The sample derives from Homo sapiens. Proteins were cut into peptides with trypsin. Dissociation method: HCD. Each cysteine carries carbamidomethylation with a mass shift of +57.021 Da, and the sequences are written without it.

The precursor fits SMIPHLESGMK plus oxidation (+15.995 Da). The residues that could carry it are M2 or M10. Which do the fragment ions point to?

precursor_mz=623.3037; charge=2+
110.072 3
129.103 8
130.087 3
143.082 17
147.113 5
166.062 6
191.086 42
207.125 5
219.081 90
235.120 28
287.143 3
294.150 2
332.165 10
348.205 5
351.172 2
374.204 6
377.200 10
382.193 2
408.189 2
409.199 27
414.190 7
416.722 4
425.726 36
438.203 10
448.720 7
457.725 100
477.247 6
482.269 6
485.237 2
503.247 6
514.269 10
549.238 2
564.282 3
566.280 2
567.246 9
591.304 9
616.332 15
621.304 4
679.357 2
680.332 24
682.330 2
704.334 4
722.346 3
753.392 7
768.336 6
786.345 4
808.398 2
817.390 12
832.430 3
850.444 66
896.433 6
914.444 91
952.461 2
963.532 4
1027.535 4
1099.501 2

Ion evidence (b2 at 219.081, y8^2+ at 457.725 and y8 at 914.444) fits M10, not M2. M10 bears the modification, and the peptide is SMIPHLESGM(ox)K.

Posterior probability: 99%
Peak labels:
110.07  immonium H
129.10  y1-H2O
130.09  y1-NH3
147.11  y1
191.09  a2
207.13  int. PH-CO
219.08  b2
235.12  int. PH
294.15  y2
332.17  b3
348.21  int. IPH
351.17  y3
374.20  y4-CH4SO
377.20  y7-CH4SO^2+
409.20  y7^2+
425.73  y8-CH4SO^2+
438.20  y4
448.72  y8-H2O^2+
457.73  y8^2+
477.25  int. PHLE
482.27  y9-CH4SO^2+
503.25  y5-CH4SO
514.27  y9^2+
549.24  y5-H2O
564.28  int. PHLES
566.28  b5
567.25  y5
591.30  precursor-CH4SO^2+
616.33  y6-CH4SO
621.30  int. PHLESG
679.36  b6
680.33  y6
753.39  y7-CH4SO
808.40  b7
817.39  y7
850.44  y8-CH4SO
896.43  y8-H2O
914.44  y8
952.46  b9
963.53  y9-CH4SO
1027.54  y9
1099.50  b10